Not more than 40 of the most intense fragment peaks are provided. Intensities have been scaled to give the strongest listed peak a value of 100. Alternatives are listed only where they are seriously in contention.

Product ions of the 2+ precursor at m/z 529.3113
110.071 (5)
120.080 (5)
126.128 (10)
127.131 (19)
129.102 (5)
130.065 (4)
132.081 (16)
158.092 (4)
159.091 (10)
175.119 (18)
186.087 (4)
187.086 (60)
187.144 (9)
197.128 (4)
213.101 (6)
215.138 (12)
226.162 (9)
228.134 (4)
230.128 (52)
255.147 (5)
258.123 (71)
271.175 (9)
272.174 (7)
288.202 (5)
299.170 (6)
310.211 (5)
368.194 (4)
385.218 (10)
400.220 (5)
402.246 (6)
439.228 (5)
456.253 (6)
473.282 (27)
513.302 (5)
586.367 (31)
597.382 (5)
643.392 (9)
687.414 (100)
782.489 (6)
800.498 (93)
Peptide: AWITLANLR
Match confidence: high, 99%
Precursor error: +0.0 ppm
Intensity explained: 73%
Bonds covered: 7 of 8
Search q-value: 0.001
Observed mass: 1056.608 Da
Stretches of unproven order: A1-W2
Assignments: y1-NH3 158.09 | imm W 159.09 | y1 175.12 | AN internal 186.09 | IT-CO internal 187.14 | IT-H2O internal 197.13 | IT internal 215.14 | NL internal 228.13 | a2 230.13 | b2 258.12 | y2-NH3 271.18 | y2 288.20 | LAN internal 299.17 | y3-NH3 385.22 | TLAN internal 400.22 | y3 402.25 | y4-NH3 456.25 | y4 473.28 | y5 586.37 | y6 687.41 | y7-H2O 782.49 | y7 800.50

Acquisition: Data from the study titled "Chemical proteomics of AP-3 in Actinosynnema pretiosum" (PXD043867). The sample was sourced from Actinosynnema pretiosum. Digested with trypsin. Acquisition: HCD on Orbitrap Fusion Lumos.